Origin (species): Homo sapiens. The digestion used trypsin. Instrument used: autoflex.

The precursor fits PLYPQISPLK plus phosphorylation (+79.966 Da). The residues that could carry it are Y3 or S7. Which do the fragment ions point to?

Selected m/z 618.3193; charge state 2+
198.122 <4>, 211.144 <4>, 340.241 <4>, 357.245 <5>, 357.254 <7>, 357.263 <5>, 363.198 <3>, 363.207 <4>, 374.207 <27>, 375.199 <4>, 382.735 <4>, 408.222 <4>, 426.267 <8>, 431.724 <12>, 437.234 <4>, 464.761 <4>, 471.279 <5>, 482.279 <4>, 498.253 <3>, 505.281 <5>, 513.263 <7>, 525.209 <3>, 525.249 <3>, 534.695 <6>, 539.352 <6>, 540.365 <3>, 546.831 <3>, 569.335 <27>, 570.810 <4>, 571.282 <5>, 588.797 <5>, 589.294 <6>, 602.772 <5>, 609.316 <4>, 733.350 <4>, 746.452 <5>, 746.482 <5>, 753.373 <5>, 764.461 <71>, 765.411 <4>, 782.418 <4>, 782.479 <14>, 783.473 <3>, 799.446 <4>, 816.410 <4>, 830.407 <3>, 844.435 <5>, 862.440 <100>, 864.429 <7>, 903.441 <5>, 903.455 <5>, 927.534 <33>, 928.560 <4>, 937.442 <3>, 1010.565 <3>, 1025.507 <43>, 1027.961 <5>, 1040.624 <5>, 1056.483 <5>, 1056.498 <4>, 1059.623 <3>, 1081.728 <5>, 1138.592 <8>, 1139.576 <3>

A modification at S7 accounts for b3+ at 374.207, y7++ at 431.724 and y7+ at 862.440, whereas one at Y3 does not. The modified residue is S7: PLYPQIS[Phospho]PLK.

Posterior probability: 0.99
Fragment matches:
b2+ 211.144
y3+ 357.245
b3+ 374.207
y7-H3PO4++ 382.735
y4-H3PO4+ 426.267
y7++ 431.724
y8++ 513.263
y5-H3PO4+ 539.352
precursor-H3PO4++ 569.335
precursor-H2O++ 609.316
y7-H3PO4+ 764.461
y7-H2O+ 844.435
y7+ 862.440
y8-H3PO4+ 927.534
y8+ 1025.507
y9-H3PO4+ 1040.624
y9+ 1138.592